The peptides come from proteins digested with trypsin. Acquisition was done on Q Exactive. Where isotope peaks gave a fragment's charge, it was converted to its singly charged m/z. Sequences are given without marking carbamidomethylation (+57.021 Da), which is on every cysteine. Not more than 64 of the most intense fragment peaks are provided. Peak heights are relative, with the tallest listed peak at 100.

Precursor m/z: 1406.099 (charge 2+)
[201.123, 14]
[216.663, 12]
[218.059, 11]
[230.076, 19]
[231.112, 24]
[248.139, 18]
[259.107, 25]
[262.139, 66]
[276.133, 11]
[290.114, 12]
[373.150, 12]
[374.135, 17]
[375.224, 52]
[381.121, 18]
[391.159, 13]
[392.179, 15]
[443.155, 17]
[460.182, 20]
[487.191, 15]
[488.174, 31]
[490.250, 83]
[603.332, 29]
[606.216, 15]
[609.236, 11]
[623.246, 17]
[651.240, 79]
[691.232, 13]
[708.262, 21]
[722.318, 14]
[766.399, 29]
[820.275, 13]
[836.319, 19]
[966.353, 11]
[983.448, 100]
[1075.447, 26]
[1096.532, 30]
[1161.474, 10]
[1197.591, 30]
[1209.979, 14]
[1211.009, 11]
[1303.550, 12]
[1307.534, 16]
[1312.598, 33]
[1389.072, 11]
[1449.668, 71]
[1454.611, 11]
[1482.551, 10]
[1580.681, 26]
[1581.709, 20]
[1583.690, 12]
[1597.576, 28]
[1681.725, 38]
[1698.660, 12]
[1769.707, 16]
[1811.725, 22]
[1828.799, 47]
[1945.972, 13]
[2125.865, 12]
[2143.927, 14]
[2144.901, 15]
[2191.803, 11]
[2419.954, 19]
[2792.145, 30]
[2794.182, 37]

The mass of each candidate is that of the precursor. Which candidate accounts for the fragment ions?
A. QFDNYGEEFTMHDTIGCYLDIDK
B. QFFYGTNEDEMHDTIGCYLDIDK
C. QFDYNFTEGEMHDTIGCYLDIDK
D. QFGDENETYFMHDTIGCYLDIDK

A
Looking at matched b and y ions, we get 18 for A, 13 for B, 16 for C and 13 for D.

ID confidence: very strong
Annotation: GC internal 218.059; DN internal 230.076; a2 248.139; b2-17 259.107; y2 262.139; b2 276.133; b3-18 373.150; b3-17 374.135; y3 375.224; GCY internal 381.121; b3 391.159; YLD internal 392.179; b4-18 487.191; b4-17 488.174; y4 490.250; y5 603.332; b5-17 651.240; b6-17 708.262; y6 766.399; b7-18 836.319; b8-17 966.353; y8 983.448; y9 1096.532; b19^2 1161.474; y10 1197.591; b20-18^2 1209.979; y20^2 1211.009; y11 1312.598; y12 1449.668; b12-17 1482.551; y13 1580.681; b13-17 1597.576; y14 1681.725; b15-17 1811.725; y15 1828.799; y18 2143.927; b18-17 2191.803; b20-17 2419.954